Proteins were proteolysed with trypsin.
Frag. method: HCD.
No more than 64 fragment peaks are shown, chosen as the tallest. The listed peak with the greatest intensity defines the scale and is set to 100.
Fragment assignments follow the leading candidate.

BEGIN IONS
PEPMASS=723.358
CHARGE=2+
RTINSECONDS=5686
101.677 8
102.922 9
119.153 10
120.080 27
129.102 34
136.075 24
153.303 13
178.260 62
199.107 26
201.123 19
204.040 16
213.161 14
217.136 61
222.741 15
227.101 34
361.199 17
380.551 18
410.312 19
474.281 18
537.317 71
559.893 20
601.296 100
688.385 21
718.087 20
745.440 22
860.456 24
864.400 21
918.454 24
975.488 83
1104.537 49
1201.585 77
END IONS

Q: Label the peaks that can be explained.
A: y2 (361.199), y3 (474.281), y6 (745.440), y7 (860.456), y8 (975.488), y9 (1104.537), y10 (1201.585), y10²⁺ (601.296), a2 (217.136), int PE-CO (199.107), int PE (227.101)

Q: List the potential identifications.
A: MLPEDDSAIIWR, probability 0.99

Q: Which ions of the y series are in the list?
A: y2, y3, y6, y7, y8, y9 and y10.

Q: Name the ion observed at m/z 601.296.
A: At m/z 601.296: y10²⁺, corresponding to the last 10 residues (PEDDSAIIWR), charge 2+.